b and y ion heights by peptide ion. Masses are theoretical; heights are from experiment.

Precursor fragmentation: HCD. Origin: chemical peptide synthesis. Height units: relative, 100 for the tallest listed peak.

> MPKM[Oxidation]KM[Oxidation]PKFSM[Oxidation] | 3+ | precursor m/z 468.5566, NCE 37
166.053	75	y1
229.101	6	b2
253.085	44	y2
357.195	6	b3
400.154	25	y3
502.758	4	b8(2+)
528.249	13	y4
588.285	12	y9(2+)
625.301	100	y5
632.326	11	b5
636.811	22	y10(2+)
772.337	8	y6
900.432	7	y7

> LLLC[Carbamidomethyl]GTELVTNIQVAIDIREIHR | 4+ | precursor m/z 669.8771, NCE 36
175.119	65	y1
227.175	65	b2
412.248	100	y6(2+)
526.302	14	y13(3+)
526.304	14	y8(2+)
554.305	12	y4
561.823	42	y9(2+)
611.357	53	y10(2+)
658.359	12	b6
675.386	95	y11(2+)
731.928	61	y12(2+)
787.402	29	b7
788.950	34	y13(2+)
823.490	10	y6
839.473	67	y14(2+)
889.008	27	y15(2+)
900.486	13	b8
945.550	12	y16(2+)

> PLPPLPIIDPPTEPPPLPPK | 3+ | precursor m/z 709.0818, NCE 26
147.113	1	y1
171.113	1	y3(2+)
211.144	9	b2
244.166	2	y2
308.197	20	b3
324.708	1	y6(2+)
341.218	18	y3
373.234	12	y7(2+)
405.250	5	b4
518.334	22	b5
536.805	7	y10(2+)
551.355	2	y5
585.332	100	y11(2+)
615.386	1	b6
642.845	5	y12(2+)
648.408	3	y6
699.387	1	y13(2+)
728.471	12	b7
745.461	31	y7
804.456	3	y15(2+)
841.555	12	b8
874.503	4	y8
956.582	30	b9
958.051	7	y18(2+)
975.551	5	y9
1072.604	15	y10
1169.656	11	y11
1284.683	4	y12
1380.777	3	b13

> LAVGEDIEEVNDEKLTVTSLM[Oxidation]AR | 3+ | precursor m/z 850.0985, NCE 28
175.119	5	y1
185.128	74	b2
284.197	17	b3
341.218	6	b4
393.191	4	y3
470.261	4	b5
506.276	3	y4
585.288	10	b6
593.308	10	y5
632.850	3	y11(2+)
690.364	3	y12(2+)
694.355	29	y6
698.372	6	b7
747.385	18	y13(2+)
793.424	15	y7
796.919	17	y14(2+)
861.441	22	y15(2+)
894.471	29	y8
925.962	46	y16(2+)
956.457	4	b9
982.504	26	y17(2+)
1007.555	15	y9
1040.017	39	y18(2+)
1055.526	5	b10
1104.539	17	y19(2+)
1133.049	100	y20(2+)
1135.650	6	y10
1182.584	33	y21(2+)
1218.102	9	y22(2+)
1264.693	5	y11
1493.763	6	y13

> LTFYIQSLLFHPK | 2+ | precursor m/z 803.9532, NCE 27
215.139	18	b2
244.166	57	y2
362.207	21	b3
381.224	26	y3
525.271	30	b4
528.293	18	y4
541.821	17	y9(2+)
641.377	23	y5
696.887	49	y11(2+)
754.461	23	y6
841.493	65	y7
969.552	100	y8
1082.636	67	y9
1245.699	34	y10
1392.767	25	y11

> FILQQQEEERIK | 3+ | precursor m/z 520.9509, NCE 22
147.113	1	y1
208.653	1	y3(2+)
260.197	1	y2
261.160	22	b2
273.174	1	y4(2+)
337.695	1	y5(2+)
374.244	2	b3
402.217	1	y6(2+)
416.298	1	y3
466.246	1	y7(2+)
502.302	1	b4
530.275	4	y8(2+)
545.341	1	y4
594.304	11	y9(2+)
630.361	1	b5
650.846	100	y10(2+)
674.383	1	y5
707.388	7	y11(2+)
758.420	1	b6
803.426	1	y6
887.462	1	b7
931.484	1	y7
1059.543	1	y8

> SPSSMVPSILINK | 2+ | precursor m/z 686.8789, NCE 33
147.113	7	y1
185.092	33	b2
261.156	27	y2
272.124	14	b3
359.156	11	b4
374.240	16	y3
392.750	3	y7(2+)
487.324	15	y4
490.197	17	b5
589.265	15	b6
600.408	4	y5
643.363	7	y12(2+)
773.350	1	b8
784.493	100	y7
883.561	25	y8
886.434	4	b9
999.518	2	b10
1014.602	12	y9
1101.634	12	y10
1188.666	15	y11

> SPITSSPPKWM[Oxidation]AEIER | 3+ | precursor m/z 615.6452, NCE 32
175.119	8	y1
185.092	34	b2
298.176	12	b3
304.162	2	y2
399.224	8	b4
417.246	5	y3
475.724	1	y7(2+)
486.256	2	b5
539.771	3	y8(2+)
546.288	3	y4
573.288	1	b6
588.298	16	y9(2+)
617.325	8	y5
636.824	100	y10(2+)
670.341	1	b7
680.340	17	y11(2+)
714.845	3	b13(2+)
723.856	17	y12(2+)
764.361	7	y6
774.380	47	y13(2+)
830.922	13	y14(2+)
879.448	1	y15(2+)
950.440	9	y7
1078.535	2	y8
1175.588	10	y9
1272.641	3	y10
1359.673	1	y11

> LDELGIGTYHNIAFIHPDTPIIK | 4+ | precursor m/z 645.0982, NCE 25
147.113	4	y1
187.144	1	y3(2+)
229.118	43	b2
260.197	2	y2
358.161	37	b3
392.234	3	y7(2+)
460.764	4	y8(2+)
470.334	1	y4
471.245	9	b4
517.306	1	y9(2+)
528.266	4	b5
539.303	2	y14(3+)
550.275	1	b10(2+)
571.381	2	y5
590.840	1	y10(2+)
593.658	2	y15(3+)
598.977	1	b16(3+)
626.358	2	y11(2+)
627.340	4	y16(3+)
631.328	1	b17(3+)
641.350	5	b6
646.348	38	y17(3+)
663.838	1	b12(2+)
682.900	1	y12(2+)
684.042	13	y18(3+)
698.372	1	b7
703.049	100	y19(3+)
739.922	2	y13(2+)
740.744	38	y20(3+)
772.891	1	b14(2+)
773.399	1	b21(3+)
783.461	11	y7
783.758	47	y21(3+)
808.451	3	y14(2+)
811.093	1	b22(3+)
822.101	36	y22(3+)
889.983	2	y15(2+)
920.520	2	y8
940.507	1	y16(2+)
969.018	5	y17(2+)
1025.560	1	y18(2+)
1033.604	1	y9
1054.070	2	y19(2+)
1159.594	1	b21(2+)

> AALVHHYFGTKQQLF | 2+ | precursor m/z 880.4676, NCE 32
166.086	48	y1
256.166	100	b3
279.170	22	y2
355.234	34	b4
492.293	83	b5
629.352	86	b6
677.357	57	b12(2+)
741.386	44	b13(2+)
792.415	53	b7
797.928	27	b14(2+)
939.484	57	b8
996.505	25	b9
1225.648	28	b11
1268.642	29	y10
1405.701	31	y11